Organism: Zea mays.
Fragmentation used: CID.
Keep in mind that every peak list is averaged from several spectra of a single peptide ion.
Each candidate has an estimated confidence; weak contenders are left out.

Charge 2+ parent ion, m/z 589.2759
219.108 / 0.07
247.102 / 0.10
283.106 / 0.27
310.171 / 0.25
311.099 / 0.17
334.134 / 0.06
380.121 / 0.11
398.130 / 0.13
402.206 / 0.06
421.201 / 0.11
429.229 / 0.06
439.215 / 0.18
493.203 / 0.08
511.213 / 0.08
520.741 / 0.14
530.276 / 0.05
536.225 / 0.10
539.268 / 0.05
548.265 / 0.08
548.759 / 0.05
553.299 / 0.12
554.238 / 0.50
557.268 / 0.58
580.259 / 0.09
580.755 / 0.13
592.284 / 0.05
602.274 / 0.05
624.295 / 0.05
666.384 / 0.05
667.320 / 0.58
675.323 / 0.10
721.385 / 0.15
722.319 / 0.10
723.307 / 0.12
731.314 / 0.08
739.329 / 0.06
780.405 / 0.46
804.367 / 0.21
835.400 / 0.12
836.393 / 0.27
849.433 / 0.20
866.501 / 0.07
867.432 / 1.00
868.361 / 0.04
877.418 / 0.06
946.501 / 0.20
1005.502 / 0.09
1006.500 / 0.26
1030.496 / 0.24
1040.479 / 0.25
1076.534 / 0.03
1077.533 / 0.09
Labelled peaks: {"y2": 310.171, "y3": 439.215, "y4": 554.238, "y5": 667.320, "y6": 780.405, "y7": 867.432, "y8": 1030.496, "b2": 311.099, "b3": 398.130, "b4": 511.213, "b5": 624.295, "b6": 739.329, "b7": 868.361, "y3-H2O": 421.201, "y4-H2O": 536.225, "y7-H2O": 849.433, "b2-CH4SO": 247.102, "b3-CH4SO": 334.134, "b3-H2O": 380.121, "b4-H2O": 493.203, "b6-CH4SO": 675.323, "b7-CH4SO": 804.367, "a2": 283.106, "parent-CH4SO 2+": 557.268, "parent-H2O 2+": 580.259, "parent-NH3 2+": 580.755, "SLID internal": 429.229}
Likeliest peptide: M(ox)YSLIDEYK
Match probability: 99%
Modified residues: oxidation on M1 | Chemical formula: C53H80N10O18S | Cleavages seen: 7 of 8 | Order not fixed by the main ion series: Y8-K9